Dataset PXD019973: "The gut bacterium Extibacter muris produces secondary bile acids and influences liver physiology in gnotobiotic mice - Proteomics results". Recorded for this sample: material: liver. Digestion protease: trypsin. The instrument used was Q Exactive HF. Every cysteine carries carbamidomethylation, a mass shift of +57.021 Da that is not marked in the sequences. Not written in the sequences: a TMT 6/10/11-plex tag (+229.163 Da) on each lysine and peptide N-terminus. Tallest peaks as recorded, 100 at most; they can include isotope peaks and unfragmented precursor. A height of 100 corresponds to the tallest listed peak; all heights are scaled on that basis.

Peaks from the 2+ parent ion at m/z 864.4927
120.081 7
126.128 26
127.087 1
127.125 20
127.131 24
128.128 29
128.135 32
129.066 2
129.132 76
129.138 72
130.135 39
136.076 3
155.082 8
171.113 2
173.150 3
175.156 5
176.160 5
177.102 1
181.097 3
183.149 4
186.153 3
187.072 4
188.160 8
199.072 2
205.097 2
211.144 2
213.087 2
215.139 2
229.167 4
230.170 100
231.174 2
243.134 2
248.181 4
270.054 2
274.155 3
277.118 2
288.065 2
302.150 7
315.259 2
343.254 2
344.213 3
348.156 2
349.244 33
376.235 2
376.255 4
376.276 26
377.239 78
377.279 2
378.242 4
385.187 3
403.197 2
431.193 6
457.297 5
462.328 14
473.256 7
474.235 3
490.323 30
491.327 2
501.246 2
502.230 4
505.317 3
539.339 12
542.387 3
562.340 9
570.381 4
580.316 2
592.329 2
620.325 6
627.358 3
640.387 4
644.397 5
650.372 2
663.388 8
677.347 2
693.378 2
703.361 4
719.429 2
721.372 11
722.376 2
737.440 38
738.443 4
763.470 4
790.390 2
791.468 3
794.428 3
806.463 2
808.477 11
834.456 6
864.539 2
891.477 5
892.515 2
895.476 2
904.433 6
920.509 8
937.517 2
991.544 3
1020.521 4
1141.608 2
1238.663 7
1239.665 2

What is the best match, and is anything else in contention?
FLPGFEAPTYK
Conf.: 99%

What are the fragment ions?
- 230.17: whole tag
- 377.24: b1
- 129.13: tag reporter
- 129.14: tag reporter
- 130.14: tag reporter
- 737.44: y4
- 349.24: a1
- 128.14: tag reporter
- 490.32: b2
- 128.13: tag reporter
- 126.13: tag reporter
- 376.28: y1
- 127.13: tag reporter
- 127.13: tag reporter
- 462.33: a2
- 539.34: y2
- 808.48: y5
- 920.51: b6
- 155.08: PG internal
- 120.08: imm F
- 1238.66: y9
- 302.15: PGF internal
- 431.19: PGFE internal
- 644.40: b4
- 502.23: PGFEA internal
- 763.47: a5
- 378.24: b1 isotope
- 738.44: y4 isotope
- 183.15: LP-CO internal
- 640.39: y3
- 136.08: imm Y
- 991.54: b7
- 791.47: b5
- 231.17: whole tag isotope
- 491.33: b2 isotope
- 348.16: FEA internal
- 211.14: LP internal
- 937.52: y6
- 1141.61: y8
- 277.12: FE internal
- 719.43: y4-H2O
- 892.52: a6
- 377.28: y1 isotope
- 1239.67: y9 isotope
- 205.10: GF internal
- 127.09: PG-CO internal
- 177.10: GF-CO internal

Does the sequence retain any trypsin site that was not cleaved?
Count: 0.

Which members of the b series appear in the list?
b1, b2, b4, b5, b6 and b7.